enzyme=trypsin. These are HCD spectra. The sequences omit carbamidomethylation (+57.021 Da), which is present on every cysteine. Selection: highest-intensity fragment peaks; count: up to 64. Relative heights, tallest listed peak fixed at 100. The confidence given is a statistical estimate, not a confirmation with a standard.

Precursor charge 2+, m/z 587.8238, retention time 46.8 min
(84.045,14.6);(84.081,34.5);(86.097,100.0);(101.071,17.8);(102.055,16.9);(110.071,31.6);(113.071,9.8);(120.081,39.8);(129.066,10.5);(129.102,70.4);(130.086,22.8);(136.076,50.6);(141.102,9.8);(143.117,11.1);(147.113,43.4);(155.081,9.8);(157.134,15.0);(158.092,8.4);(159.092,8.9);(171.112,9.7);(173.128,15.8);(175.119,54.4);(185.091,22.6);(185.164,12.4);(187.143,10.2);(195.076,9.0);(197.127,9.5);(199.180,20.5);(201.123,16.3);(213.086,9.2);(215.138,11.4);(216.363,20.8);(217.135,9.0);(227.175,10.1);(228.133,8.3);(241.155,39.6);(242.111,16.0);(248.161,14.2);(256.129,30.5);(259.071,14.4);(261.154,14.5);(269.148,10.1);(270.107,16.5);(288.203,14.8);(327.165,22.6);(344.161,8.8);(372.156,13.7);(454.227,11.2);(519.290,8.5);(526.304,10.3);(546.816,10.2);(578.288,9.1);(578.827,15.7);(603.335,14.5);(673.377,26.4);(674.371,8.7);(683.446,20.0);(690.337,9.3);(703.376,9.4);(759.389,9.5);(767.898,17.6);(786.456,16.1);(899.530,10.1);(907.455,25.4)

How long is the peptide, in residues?
Peptide length = 9 residues.

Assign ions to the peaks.
| m/z | ion |
|---|---|
| 175.119 | y1 |
| 288.203 | y2 |
| 526.304 | y4 |
| 673.377 | y5 |
| 786.456 | y6 |
| 899.530 | y7 |
| 158.092 | y1-NH3 |
| 259.071 | b2-NH3 |
| 372.156 | b3-NH3 |
| 101.071 | a1 |
| 578.827 | precursor-H2O^2 |
| 84.045 | immonium Q-NH3 |
| 86.097 | immonium L/I |
| 110.071 | immonium H |
| 120.081 | immonium F |

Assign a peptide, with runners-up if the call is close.
QM(+15.99)LLFTHIR, 0.99

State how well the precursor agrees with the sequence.
The calculated m/z equals 587.8237; accordingly, the error equals +0.2 ppm.